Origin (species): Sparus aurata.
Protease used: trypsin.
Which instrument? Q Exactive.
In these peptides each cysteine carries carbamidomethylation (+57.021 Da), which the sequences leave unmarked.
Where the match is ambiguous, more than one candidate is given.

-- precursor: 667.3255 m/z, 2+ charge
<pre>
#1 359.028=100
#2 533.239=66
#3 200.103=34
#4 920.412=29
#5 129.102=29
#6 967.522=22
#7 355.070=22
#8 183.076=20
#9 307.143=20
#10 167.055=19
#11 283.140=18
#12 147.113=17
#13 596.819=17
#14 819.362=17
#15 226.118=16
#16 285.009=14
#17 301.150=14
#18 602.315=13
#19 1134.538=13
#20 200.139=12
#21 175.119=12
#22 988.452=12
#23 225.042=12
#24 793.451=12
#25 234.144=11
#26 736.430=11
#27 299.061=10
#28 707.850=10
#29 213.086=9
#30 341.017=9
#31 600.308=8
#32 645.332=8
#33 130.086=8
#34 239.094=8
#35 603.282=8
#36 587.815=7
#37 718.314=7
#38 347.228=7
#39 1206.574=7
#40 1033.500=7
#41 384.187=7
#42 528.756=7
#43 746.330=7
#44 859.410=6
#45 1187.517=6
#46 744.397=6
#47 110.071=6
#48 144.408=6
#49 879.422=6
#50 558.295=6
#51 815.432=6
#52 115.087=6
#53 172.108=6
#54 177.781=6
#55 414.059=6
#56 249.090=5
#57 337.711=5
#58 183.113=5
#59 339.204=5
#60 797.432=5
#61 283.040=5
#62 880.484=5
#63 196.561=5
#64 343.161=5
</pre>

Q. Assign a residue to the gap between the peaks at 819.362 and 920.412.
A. The two peaks differ by 101.050; this matches threonine (T), residue mass 101.048.

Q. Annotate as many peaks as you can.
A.
129.102  y1-H2O
130.086  y1-NH3
147.113  y1
172.108  a2
183.076  b2-NH3
200.103  b2
283.140  b3-H2O
301.150  b3
307.143  y2
384.187  internal GTQP
533.239  y4
819.362  y7
920.412  y8
1033.500  y9
1134.538  y10

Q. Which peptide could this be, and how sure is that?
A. {"AQTLTGTQPECK": 0.99}
Looks chimeric with: AAPQSSGPPPAAGVK [z=2] - y8 736.430, y9 793.451, y10 880.484, y11 967.522